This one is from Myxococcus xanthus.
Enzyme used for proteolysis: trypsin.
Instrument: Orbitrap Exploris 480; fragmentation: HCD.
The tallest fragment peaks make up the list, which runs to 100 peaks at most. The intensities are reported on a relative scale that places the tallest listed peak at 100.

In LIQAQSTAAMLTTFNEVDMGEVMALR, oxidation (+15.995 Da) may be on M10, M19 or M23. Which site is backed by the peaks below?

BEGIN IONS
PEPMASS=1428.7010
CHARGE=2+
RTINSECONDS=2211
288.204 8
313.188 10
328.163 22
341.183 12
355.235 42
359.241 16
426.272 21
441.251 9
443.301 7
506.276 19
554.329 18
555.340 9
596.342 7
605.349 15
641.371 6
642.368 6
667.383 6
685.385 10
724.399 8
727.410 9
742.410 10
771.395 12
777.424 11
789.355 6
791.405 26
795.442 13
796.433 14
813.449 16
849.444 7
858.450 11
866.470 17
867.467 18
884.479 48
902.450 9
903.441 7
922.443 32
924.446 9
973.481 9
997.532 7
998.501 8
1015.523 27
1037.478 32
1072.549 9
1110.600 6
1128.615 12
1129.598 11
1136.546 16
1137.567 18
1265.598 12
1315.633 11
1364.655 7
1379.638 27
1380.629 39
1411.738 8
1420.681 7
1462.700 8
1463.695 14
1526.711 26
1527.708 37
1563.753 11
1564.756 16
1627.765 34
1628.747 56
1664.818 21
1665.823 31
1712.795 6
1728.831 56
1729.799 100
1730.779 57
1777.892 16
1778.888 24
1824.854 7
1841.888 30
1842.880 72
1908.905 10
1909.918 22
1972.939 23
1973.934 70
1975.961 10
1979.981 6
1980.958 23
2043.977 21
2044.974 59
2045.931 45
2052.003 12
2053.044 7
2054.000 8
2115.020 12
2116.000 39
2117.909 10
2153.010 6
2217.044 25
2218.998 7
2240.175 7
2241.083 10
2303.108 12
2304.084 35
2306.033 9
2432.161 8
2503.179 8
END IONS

Assigned site M23: LIQAQSTAAMLTTFNEVDMGEVM[+15.9949]ALR. The signal assigned to y4+ at 506.276, y5+ at 605.349 and y7+ at 791.405 is compatible with M23 and not with M19. The site that agrees with y8+ at 922.443, y9+ at 1037.478 and y14+ at 1627.765 is M23 and not M10.

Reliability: confident, 99%
Fragment ions:
288.20: y2+
359.24: y3+
506.28: y4+
605.35: y5+
791.41: y7+
922.44: y8+
1037.48: y9+
1136.55: y10+
1265.60: y11+
1379.64: y12+
1526.71: y13+
1627.77: y14+
1841.89: y16+
1972.94: y17+
2043.98: y18+
2115.02: y19+
2303.11: y21+
1315.63: y24++
355.24: b3+
426.27: b4+
554.33: b5+
641.37: b6+
742.41: b7+
813.45: b8+
884.48: b9+
1015.52: b10+
1128.62: b11+
727.41: y7-CH4SO+
858.45: y8-CH4SO+
973.48: y9-CH4SO+
1072.55: y10-CH4SO+
1462.70: y13-CH4SO+
1563.75: y14-CH4SO+
1777.89: y16-CH4SO+
1824.85: y16-NH3+
724.40: b7-H2O+
795.44: b8-H2O+
796.43: b8-NH3+
866.47: b9-H2O+
867.47: b9-NH3+
997.53: b10-H2O+
998.50: b10-NH3+
1110.60: b11-H2O+
313.19: internal IQA
328.16: internal QAQ
1463.70: y13-CH4SO+ isotope
1527.71: y13+ isotope
1564.76: y14-CH4SO+ isotope
1778.89: y16-CH4SO+ isotope